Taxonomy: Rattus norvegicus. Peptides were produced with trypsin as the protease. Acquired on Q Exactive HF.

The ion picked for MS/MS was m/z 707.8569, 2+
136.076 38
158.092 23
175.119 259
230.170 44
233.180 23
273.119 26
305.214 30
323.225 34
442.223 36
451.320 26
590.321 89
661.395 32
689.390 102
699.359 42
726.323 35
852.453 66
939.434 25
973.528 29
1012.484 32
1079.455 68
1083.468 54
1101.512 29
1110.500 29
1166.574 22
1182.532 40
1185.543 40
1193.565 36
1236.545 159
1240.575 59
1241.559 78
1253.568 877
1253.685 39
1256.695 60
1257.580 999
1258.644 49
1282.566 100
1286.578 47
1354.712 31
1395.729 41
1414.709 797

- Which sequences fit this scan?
  (+304.21)-GNNVYC(+57.02)LDR [very strong]

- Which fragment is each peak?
  1414.71 [parent+] | 175.12 [y1+] | 689.39 [b4+] | 590.32 [b3+] | 852.45 [b5+] | 136.08 [Imm-Y] | 726.32 [y5+] | 1012.48 [b6+] | 661.40 [a4+] | 305.21 [tag ion] | 273.12 [y2-NH3+] | 939.43 [y7+] | 158.09 [y1-NH3+]

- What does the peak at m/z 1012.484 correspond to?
  The peak at m/z 1012.484 is the ion b6+, which here means the first 6 residues (GNNVYC), charge 1+.

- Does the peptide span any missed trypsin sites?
  There are none.

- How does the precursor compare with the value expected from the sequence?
  Referenced to the computed m/z of 707.8570, the error is -0.2 ppm.

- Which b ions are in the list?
  b3, b4, b5 and b6.